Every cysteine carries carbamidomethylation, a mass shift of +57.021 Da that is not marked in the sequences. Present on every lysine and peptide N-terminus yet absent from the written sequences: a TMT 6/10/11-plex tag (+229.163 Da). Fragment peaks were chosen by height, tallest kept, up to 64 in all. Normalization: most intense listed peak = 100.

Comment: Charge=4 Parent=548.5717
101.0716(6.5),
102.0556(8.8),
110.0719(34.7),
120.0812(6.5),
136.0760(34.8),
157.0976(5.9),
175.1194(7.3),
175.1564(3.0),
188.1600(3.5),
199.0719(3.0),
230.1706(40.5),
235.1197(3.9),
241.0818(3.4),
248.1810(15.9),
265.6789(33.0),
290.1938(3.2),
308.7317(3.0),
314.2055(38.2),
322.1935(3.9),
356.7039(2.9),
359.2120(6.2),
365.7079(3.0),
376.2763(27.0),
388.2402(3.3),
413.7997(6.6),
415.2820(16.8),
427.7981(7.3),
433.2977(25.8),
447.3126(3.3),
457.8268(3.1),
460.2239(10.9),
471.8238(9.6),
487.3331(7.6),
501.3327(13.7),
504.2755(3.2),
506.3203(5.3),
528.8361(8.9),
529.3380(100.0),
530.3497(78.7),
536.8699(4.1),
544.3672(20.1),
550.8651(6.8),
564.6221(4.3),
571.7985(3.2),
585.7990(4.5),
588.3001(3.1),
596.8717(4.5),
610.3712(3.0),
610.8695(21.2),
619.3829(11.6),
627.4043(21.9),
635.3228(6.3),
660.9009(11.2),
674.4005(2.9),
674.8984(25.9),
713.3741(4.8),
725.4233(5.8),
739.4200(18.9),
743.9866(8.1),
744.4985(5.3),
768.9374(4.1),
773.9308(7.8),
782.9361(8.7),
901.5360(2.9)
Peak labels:
mz,ion
376.2763,y1 +K
433.2977,y2 +G
530.3497,y3 +P
265.6789,y3(2+)
627.4043,y4 +P
314.2055,y4(2+)
359.2120,b1 +E
415.2820,b3(2+) +LK
471.8238,b4(2+) +L
529.3380,b5(2+) +D
610.8695,b6(2+) +Y
674.8984,b7(2+) +Q
739.4200,b8(2+) +E
782.9361,b9(2+) +S
610.3712,y4-NH3
773.9308,b9-H2O(2+)
101.0716,immonium Q
102.0556,immonium E
136.0760,immonium Y
230.1706,intact tag
Call: ELKLDYQESPPGK
Assignment confidence: confident
Other candidates: n/a
Modified residues: only the fixed ones; Elemental formula: C91[13C]12H166N19[15N]3O29; Theoretical neutral mass: 2190.2505 Da; Error: +3.3 ppm; Matched intensity: 65%; Cleavages seen: 11 of 12; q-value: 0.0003; Protein match: Inter-alpha-trypsin inhibitor heavy chain H4 (ITIH4, Q3T052); Residues: 895-907; Species: Bos taurus; Measured neutral mass: 2190.258 Da

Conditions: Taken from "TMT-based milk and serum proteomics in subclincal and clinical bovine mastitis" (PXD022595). Sample source (organism): Bos taurus. Sample details: material: serum. Protein cleavage by trypsin. MS instrument: Q Exactive.